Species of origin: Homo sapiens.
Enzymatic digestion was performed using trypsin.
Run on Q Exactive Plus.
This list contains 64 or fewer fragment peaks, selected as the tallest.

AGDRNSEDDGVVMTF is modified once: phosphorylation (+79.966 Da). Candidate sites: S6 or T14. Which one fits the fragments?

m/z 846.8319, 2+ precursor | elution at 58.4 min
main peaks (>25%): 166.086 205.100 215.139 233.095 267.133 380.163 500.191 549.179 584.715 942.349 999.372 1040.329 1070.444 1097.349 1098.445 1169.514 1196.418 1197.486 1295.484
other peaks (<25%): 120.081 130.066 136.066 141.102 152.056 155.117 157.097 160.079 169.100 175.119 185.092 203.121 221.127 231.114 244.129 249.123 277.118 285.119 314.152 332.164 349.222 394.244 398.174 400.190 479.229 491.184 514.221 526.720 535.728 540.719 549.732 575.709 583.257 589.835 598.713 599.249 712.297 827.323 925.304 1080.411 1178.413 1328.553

With the modification at S6, the peptide reads AGDRNS[Phospho]EDDGVVMTF. Fits S6, not T14: y2 at 267.133, b10 at 1097.349 and b11 at 1196.418.

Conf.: almost certain
Marked peaks: 120.08 = F immonium, 157.10 = int. GV, 166.09 = y1, 203.12 = int. VM-CO, 205.10 = int. MT-CO, 231.11 = int. VM, 233.10 = int. MT, 249.12 = y2-H2O, 267.13 = y2, 314.15 = int. VMT-H2O, 332.16 = int. VMT, 380.16 = y3-H2O, 398.17 = y3, 400.19 = b4, 479.23 = y4-H2O, 500.19 = b10-H3PO4(2+), 549.18 = b10(2+), 583.26 = b6-H3PO4, 598.71 = b11(2+), 712.30 = b7-H3PO4, 827.32 = b8-H3PO4, 925.30 = b8, 942.35 = b9-H3PO4, 999.37 = b10-H3PO4, 1040.33 = b9, 1097.35 = b10, 1098.45 = b11-H3PO4, 1178.41 = b11-H2O, 1196.42 = b11, 1295.48 = b12, 1328.55 = b13-H3PO4